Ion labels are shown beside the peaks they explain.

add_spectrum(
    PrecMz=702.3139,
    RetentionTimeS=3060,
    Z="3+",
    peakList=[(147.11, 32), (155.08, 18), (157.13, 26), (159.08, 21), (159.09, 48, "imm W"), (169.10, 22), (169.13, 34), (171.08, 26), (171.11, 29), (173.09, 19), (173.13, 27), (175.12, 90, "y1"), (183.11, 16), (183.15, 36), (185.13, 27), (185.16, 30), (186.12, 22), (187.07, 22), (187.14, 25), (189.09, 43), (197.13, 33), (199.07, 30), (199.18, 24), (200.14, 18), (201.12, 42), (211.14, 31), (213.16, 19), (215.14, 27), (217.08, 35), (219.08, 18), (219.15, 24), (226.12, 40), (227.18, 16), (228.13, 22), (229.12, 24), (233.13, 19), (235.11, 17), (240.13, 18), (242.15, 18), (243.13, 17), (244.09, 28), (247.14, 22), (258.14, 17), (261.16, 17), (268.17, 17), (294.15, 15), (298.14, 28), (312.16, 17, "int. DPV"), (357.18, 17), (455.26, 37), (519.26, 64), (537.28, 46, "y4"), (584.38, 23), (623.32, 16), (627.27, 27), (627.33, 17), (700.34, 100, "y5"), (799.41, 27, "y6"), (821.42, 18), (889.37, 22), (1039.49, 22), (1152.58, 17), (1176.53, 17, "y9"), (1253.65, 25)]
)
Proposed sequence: WSN[Deamidated]GDPVTADDFVYSFQR [0.75]

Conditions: Sample origin: Aliivibrio salmonicida LFI1238. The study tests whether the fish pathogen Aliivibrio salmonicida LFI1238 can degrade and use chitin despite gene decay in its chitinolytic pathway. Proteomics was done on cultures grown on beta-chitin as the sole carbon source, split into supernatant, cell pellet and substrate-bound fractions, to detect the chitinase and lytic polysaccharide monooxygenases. Conditions of this sample: strain: LFI1238; medium: minimal medium with 1% beta-chitin as sole carbon source; time: mid-exponential phase. For digestion, trypsin was used. Acquisition details: instrument Q Exactive, fragmentation HCD.